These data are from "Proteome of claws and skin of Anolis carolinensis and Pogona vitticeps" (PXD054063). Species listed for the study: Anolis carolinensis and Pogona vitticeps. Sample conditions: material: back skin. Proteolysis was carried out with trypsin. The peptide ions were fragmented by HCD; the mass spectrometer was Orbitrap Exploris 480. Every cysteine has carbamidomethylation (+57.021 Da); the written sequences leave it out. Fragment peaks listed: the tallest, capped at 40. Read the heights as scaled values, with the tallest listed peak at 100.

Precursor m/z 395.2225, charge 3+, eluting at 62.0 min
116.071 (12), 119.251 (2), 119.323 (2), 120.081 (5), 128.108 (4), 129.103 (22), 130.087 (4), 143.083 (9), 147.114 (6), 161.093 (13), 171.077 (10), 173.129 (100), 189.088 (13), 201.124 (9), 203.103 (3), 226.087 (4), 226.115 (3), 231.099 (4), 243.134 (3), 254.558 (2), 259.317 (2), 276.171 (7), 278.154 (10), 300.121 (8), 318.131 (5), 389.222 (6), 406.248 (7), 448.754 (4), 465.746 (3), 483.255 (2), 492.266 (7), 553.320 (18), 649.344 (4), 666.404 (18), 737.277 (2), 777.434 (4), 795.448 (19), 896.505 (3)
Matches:
1. SLSTEIFKMK | about even
2. SLSTELFKMK | about even
Neutral mass: 1182.646 Da
Peak labels, taking the likeliest candidate: 147.114 = y1; 278.154 = y2; 406.248 = y3; 553.320 = y4; 666.404 = y5; 795.448 = y6; 896.505 = y7; 448.754 = y7++; 492.266 = y8++; 201.124 = b2; 129.103 = y1-H2O; 130.087 = y1-NH3; 777.434 = y6-H2O; 173.129 = a2; 161.093 = int ST-CO; 171.077 = int ST-H2O; 189.088 = int ST; 203.103 = int TE-CO; 231.099 = int TE; 243.134 = int EI; 276.171 = int FK; 300.121 = int STE-H2O; 318.131 = int STE; 120.081 = F immonium